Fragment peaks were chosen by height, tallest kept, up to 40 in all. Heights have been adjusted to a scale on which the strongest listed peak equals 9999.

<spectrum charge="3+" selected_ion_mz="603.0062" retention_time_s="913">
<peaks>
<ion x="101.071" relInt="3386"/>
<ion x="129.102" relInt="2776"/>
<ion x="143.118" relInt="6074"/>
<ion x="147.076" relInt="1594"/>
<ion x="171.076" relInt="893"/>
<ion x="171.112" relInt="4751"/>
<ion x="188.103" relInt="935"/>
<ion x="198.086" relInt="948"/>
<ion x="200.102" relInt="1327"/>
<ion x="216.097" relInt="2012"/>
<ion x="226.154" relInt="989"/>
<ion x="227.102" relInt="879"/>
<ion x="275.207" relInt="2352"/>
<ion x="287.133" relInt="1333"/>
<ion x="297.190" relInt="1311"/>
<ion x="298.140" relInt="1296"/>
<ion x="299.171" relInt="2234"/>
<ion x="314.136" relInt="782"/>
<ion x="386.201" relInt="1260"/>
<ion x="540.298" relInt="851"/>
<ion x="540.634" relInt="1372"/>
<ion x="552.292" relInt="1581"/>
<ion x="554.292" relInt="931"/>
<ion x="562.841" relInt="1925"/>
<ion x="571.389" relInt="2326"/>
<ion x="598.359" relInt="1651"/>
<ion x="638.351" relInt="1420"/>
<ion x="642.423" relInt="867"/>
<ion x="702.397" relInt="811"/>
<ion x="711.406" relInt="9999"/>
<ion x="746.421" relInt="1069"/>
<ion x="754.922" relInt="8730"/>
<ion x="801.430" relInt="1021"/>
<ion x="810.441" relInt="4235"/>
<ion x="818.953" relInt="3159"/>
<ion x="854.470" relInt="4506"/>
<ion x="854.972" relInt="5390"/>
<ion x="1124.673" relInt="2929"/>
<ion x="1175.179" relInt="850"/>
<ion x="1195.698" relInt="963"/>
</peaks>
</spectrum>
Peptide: VAQSPEAPKQEAPAKKK
Conf.: high
Also possible: none found
Modified residues: none
Molecular formula: C79H135N23O25
Monoisotopic mass: 1805.9999 Da
Intensity explained: 87%
Source protein: Ribosome-binding protein 1 (RRBP1, Q9P2E9)
Position in protein: 612-628
Organism: Homo sapiens
Assignments:
  711.406 y13^2
  754.922 y14^2
  143.118 a2
  854.972 y16^2+i
  171.112 b2
  854.470 y16^2
  810.441 y15-17^2
  101.071 immonium Q
  818.953 y15^2
  1124.673 y10
  129.102 y1-18
  275.207 y2
  571.389 y5
  299.171 b3
  216.097 QS internal
  562.841 y10^2
  598.359 y11^2
  287.133 AQS internal
  200.102 AQ internal
  297.190 APK internal
  298.140 PEA internal
  386.201 b4
  226.154 PK internal
  198.086 QS-18 internal
  188.103 QS-28 internal
  554.292 PKQEA internal
  227.102 PE internal
  642.423 y6
  702.397 y13-18^2

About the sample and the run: Origin (species): Homo sapiens. These are HCD spectra.